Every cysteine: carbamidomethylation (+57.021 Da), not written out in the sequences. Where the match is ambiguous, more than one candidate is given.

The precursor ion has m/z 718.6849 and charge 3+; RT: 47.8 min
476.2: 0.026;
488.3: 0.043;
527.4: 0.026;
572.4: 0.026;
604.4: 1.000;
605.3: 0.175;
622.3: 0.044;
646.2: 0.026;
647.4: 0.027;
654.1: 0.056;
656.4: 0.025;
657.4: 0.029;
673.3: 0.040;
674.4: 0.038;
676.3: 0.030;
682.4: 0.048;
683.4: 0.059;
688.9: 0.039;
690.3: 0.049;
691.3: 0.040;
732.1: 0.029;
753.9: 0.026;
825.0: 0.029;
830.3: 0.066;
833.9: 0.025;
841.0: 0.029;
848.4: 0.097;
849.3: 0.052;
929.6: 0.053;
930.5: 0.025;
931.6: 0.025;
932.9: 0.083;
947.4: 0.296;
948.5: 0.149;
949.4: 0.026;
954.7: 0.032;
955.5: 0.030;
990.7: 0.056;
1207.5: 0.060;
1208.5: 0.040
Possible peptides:
1. VFVGATDSAVPCAM[+15.9949]MLELAR - 75%
2. VFVGATDSAVPCAMM[+15.9949]LELAR - 15%
Source protein: Glutaminyl-peptide cyclotransferase (QPCT, Q16769)
Location: 153-172
Species: Homo sapiens
Precursor neutral mass: 2153.033 Da
Peak identities for the leading candidate:
* 488.3 = y4+
* 1207.5 = y10+
* 604.4 = y10++
* 841.0 = y15++
* 690.3 = b7+
* 848.4 = b9+ +SA
* 947.4 = b10+ +V
* 833.9 = b16++
* 849.3 = b9+ 13C
* 948.5 = b10+ 13C
* 1208.5 = y10+ 13C

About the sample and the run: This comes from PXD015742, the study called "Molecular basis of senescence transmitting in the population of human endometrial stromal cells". The sample analysed here came from Homo sapiens. Sample conditions: strain: endometrial stromal cells from menstrual blood; material: conditioned medium (secretome); treatment: sublethal H2O2 oxidative stress (senescent); time: 7 days after oxidative stress; medium: serum-free DMEM/F12, 16 h conditioning. The proteins had been digested by trypsin. What were the spectra measured on? LTQ Orbitrap Velos. The fragment scans are low resolution (about ±0.5 m/z).